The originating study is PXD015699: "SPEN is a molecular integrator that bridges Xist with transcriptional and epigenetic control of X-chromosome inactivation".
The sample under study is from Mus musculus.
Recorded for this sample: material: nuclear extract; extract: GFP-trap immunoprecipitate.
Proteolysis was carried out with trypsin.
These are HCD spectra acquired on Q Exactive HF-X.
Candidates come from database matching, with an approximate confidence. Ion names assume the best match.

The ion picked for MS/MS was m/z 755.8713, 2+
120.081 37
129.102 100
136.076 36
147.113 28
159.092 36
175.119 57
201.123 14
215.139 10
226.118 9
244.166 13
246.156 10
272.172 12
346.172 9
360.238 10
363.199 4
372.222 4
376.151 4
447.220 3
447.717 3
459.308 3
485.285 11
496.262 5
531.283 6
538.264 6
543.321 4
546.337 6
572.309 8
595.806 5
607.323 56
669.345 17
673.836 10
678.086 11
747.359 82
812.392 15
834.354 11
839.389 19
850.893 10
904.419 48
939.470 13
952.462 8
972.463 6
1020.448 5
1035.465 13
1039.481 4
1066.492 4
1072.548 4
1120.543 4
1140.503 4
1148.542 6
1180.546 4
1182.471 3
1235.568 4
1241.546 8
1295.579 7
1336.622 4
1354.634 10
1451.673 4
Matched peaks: 175.119 -> y1 +R, 363.199 -> y3 +ST, 607.323 -> y5 +ML, 1140.503 -> y10, 1241.546 -> y11 +T, 1354.634 -> y12 +I, 543.321 -> b5, 904.419 -> b8 +MDD, 1035.465 -> b9 +M, 1148.542 -> b10 +L, 1235.568 -> b11 +S, 1336.622 -> b12 +T, 346.172 -> y3-17, 1120.543 -> a10, 747.359 -> prec-17(2+)
Peptide call: RITATMDDMLSTR
Est. probability: 99%
Competing matches: none
PTMs: none; Chemical formula: C60H107N19O22S2; Monoisotopic mass: 1509.7279 Da; Precursor error: +0.1 ppm; Backbone bonds with an ion: 9 of 12; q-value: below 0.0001; Protein's organism: Mus musculus; Measured neutral mass: 1509.728 Da; Residues the ladder does not order: A4-T5, M6-D8